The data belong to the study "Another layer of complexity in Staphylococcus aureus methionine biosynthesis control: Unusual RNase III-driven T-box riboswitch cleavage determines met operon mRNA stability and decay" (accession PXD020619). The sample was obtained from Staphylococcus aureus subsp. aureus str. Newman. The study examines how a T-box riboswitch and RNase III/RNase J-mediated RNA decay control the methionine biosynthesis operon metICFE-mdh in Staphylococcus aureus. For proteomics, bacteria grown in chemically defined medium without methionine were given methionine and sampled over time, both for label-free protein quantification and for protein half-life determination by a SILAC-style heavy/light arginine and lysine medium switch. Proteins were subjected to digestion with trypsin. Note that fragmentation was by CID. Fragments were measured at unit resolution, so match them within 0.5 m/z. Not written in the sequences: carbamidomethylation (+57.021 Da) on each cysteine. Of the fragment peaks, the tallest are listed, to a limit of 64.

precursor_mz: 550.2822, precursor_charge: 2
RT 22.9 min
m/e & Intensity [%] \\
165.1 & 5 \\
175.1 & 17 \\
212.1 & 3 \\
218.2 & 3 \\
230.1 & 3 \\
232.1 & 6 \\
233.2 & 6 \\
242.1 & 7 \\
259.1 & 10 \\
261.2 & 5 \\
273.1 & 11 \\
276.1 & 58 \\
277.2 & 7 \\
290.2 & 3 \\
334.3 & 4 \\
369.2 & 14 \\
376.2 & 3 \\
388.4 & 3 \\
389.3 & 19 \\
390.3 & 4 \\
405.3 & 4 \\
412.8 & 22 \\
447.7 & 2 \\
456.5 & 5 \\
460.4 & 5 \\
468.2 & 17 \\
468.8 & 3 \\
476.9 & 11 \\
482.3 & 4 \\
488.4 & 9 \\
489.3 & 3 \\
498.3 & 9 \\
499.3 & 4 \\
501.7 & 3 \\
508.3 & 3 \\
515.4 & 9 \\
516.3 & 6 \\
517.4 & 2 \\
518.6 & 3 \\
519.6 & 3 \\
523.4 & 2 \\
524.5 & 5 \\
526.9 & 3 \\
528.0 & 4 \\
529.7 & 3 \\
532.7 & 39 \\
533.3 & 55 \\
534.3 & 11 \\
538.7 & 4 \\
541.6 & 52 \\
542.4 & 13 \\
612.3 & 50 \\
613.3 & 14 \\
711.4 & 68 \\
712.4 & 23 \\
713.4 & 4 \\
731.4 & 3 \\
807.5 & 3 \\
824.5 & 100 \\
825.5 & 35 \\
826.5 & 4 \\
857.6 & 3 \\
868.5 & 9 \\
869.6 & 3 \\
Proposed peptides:
  FQIVNEHGR 90%
Modifications: none
Chemical formula: C48H74N16O14
Calculated mass: 1098.5570 Da
Matched intensity: 66%
Cleavages seen: 8 of 8
Protein match: Uncharacterized protein (NWMN_2002, A0A0H3K9L8)
Position in protein: 30-38
Organism: Staphylococcus aureus
Precursor neutral mass: 1098.550 Da
Order not fixed by the main ion series: none
Annotation: y1 175.1 | y2 232.1 | b2-17 259.1 | b2 276.1 | y3 369.2 | b3 389.3 | b3 13C 390.3 | y7^2 412.8 | a4 460.4 | y8^2 476.9 | b4 488.4 | b4 13C 489.3 | y4 498.3 | y4 13C 499.3 | precursor-18^2 541.6 | y5 612.3 | y5 13C 613.3 | y6 711.4 | y6 13C 712.4 | b6 731.4 | y7-17 807.5 | y7 824.5 | y7 13C 825.5 | b7 868.5 | b7 13C 869.6